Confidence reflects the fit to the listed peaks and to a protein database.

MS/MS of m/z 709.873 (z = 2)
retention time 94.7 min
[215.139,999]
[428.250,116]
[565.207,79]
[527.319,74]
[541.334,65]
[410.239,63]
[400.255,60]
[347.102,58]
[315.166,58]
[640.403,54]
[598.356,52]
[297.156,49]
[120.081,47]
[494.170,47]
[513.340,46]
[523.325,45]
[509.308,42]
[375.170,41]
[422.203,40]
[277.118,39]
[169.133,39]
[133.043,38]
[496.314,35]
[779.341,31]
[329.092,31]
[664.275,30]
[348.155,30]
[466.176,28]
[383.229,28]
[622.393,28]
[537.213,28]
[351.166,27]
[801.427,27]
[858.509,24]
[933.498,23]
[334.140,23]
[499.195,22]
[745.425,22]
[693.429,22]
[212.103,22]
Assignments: Imm-F (120.08) | Imm-C(cam) (133.04) | y2 (215.14) | int(FE) (277.12) | b4-H2O (297.16) | b4 (315.17) | int(EGC(cam)-H2O) (329.09) | int(FEG) (334.14) | int(EGC(cam)) (347.10) | int(AFE) (348.16) | y3 (375.17) | a5 (400.26) | b5-H2O (410.24) | b5 (428.25) | int(FEGC(cam)) (494.17) | a6 (513.34) | b6-H2O (523.33) | b6 (541.33) | b7-H2O (622.39) | b7 (640.40) | b8-H2O (693.43) | y7 (779.34) | b9 (858.51)
Candidate: LGGSLIVAFEGC(cam)PV, 99%
Matched intensity: 76%; Bonds covered: 7 of 13; From protein: Destrin (DSTN, P60981); Position in protein: 152-165; Protein's organism: Homo sapiens; Observed mass: 1417.731 Da; Residues whose order the peaks leave open: L1-S4, A8-F9, E10-G11, P13-V14

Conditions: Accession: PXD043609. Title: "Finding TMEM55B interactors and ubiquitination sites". Material from Homo sapiens was analysed. Recorded for this sample: strain: U2OS; material: cells; genotype: overexpression of TMEM55B-GFP; extract: GFP immunoprecipitation, gel bands. The proteins underwent trypsin digestion. Mass spectrometer Orbitrap Fusion Lumos, fragmentation HCD.